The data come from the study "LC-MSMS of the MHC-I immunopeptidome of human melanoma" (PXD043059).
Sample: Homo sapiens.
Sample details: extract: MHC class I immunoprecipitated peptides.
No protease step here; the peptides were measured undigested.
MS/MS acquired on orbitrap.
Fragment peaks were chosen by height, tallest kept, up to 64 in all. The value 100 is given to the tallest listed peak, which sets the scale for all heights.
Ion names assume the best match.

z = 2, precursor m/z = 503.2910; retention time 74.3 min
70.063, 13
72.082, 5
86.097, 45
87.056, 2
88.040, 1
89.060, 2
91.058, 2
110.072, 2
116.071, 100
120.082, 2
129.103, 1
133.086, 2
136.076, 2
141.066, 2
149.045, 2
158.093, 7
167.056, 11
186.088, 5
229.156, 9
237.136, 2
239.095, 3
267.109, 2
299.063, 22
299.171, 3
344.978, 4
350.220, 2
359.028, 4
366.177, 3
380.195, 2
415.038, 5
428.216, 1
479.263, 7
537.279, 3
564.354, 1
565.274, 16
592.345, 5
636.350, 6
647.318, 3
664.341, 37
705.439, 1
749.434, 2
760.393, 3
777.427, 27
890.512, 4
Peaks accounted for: 116.071 -> y1 +P, 229.156 -> y2 +I, 186.088 -> b2 +NA, 299.171 -> b3 +I, 428.216 -> b4 +E, 565.274 -> b5 +H, 664.341 -> b6 +V, 777.427 -> b7 +I, 890.512 -> b8 +I, 647.318 -> b6-17, 760.393 -> b7-17, 87.056 -> a1, 158.093 -> a2, 537.279 -> a5, 636.350 -> a6, 749.434 -> a7, 237.136 -> internal HV, 267.109 -> internal EH, 350.220 -> internal HVI, 366.177 -> internal EHV, 380.195 -> internal IEH, 479.263 -> internal IEHV, 70.063 -> Imm-P, 72.082 -> Imm-V, 86.097 -> Imm-L/I, 110.072 -> Imm-H
Proposed peptide: NAIEHVIIP
Est. probability: 99%
Molecular formula: C46H76N12O13
Theoretical neutral mass: 1004.5655 Da
Bond coverage: 7 of 8
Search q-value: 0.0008
Measured neutral mass: 1004.567 Da